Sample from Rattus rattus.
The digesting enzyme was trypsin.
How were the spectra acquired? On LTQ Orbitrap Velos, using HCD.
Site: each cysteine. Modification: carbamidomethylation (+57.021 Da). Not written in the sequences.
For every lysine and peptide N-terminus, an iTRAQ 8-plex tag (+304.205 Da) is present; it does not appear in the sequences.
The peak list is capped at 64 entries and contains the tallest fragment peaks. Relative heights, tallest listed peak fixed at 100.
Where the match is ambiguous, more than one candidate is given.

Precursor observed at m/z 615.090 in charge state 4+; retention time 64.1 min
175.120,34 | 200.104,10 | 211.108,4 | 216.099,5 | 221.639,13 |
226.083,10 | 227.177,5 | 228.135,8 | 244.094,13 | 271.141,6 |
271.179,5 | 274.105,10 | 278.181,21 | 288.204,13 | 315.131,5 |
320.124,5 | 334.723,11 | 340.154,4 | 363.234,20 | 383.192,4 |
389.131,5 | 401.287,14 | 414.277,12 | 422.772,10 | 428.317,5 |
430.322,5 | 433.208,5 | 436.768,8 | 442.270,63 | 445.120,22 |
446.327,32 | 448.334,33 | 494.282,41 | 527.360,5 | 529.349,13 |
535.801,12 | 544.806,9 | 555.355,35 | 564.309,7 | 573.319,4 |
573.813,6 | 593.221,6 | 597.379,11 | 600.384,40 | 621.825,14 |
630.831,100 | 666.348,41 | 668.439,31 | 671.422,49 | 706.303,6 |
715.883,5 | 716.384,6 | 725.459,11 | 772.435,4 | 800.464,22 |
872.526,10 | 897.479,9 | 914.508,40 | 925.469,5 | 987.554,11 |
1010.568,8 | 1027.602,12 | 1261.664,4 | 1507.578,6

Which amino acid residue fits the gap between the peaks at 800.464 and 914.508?
Gap 114.044: asparagine (N), residue mass 114.043.

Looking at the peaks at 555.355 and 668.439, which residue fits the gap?
Taking the difference yields 113.084, in agreement with leucine or isoleucine (L/I), residue mass 113.084.

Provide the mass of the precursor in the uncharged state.
In daltons, 2456.331, from (m/z − 1.00728) × 4.

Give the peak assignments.
175.120  y1 +R
288.204  y2 +L
401.287  y3 +I
529.349  y4 +Q
600.384  y5 +A
671.422  y6 +A
800.464  y7 +E
914.508  y8 +N
1027.602  y9 +L
442.270  b1 +H
221.639  b1(2+)
555.355  b2 +I
278.181  b2(2+)
668.439  b3 +L
334.723  b3(2+)
725.459  b4 +G
363.234  b4(2+)
872.526  b5 +F
436.768  b5(2+)
987.554  b6 +D
494.282  b6(2+)
544.806  b7(2+) +T
573.319  b8(2+) +G
630.831  b9(2+) +D
666.348  b10(2+) +A
715.883  b11(2+) +V
772.435  b12(2+) +L
271.179  y2-NH3
897.479  y8-NH3
1010.568  y9-NH3
535.801  b7-H2O(2+)
564.309  b8-H2O(2+)
621.825  b9-H2O(2+)
414.277  a1
527.360  a2
200.104  int AQ
216.099  int NE-CO
226.083  int NE-H2O
227.177  int IL
228.135  int LN
244.094  int NE
271.141  int AAQ
274.105  int DTG
315.131  int NEA
320.124  int GFD
389.131  int DTGD
433.208  int LGFD
573.813  b8(2+) isotope
716.384  b11(2+) isotope

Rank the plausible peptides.
HILGFDTGDAVLNEAAQILR (confidence 99%)

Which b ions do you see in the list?
b1, b2, b3, b4, b5, b6, b7, b8, b9, b10, b11 and b12.

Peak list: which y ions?
y1, y2, y3, y4, y5, y6, y7, y8 and y9.